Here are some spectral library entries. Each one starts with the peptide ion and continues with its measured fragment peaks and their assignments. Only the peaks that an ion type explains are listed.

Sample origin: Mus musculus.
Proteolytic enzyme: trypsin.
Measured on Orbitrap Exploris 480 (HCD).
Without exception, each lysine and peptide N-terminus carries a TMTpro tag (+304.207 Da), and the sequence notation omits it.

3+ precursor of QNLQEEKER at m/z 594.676
BEGIN PEAKS
175.120: 100.0 (y1)
305.216: 27.4 (tag ion)
433.277: 52.0 (b1)
547.320: 79.2 (b2)
660.404: 34.7 (b3)
865.514: 16.8 (y4)
917.508: 19.3 (b5)
994.555: 26.4 (y5)
1046.555: 17.7 (b6)
1122.613: 25.6 (y6)
1349.744: 27.7 (y8)
END PEAKS
Certainty: confident, 99%

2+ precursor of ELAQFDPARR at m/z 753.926
BEGIN PEAKS
175.120: 80.5 (y1)
305.216: 3.7 (tag ion)
325.200: 15.3 (internal-PAR)
434.260: 17.9 (b1)
481.302: 8.7 (y4-H2O)
482.286: 31.9 (y4-NH3)
499.313: 100.0 (y4)
547.345: 12.6 (b2)
618.382: 12.1 (b3)
718.448: 3.3 (a4)
745.413: 20.7 (p-NH3++)
746.444: 12.7 (b4)
893.512: 5.2 (b5)
1008.539: 73.7 (b6)
1073.591: 4.5 (y9)
1332.734: 9.2 (b9)
END PEAKS
Certainty: confident, 99%

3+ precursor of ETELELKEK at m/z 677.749
BEGIN PEAKS
305.216: 53.0 (tag ion)
434.260: 28.2 (b1)
451.323: 100.0 (y1)
580.366: 35.3 (y2)
664.351: 40.1 (b3)
777.438: 26.1 (b4)
906.481: 51.3 (b5)
1019.565: 23.4 (b6)
END PEAKS
Certainty: confident, 99%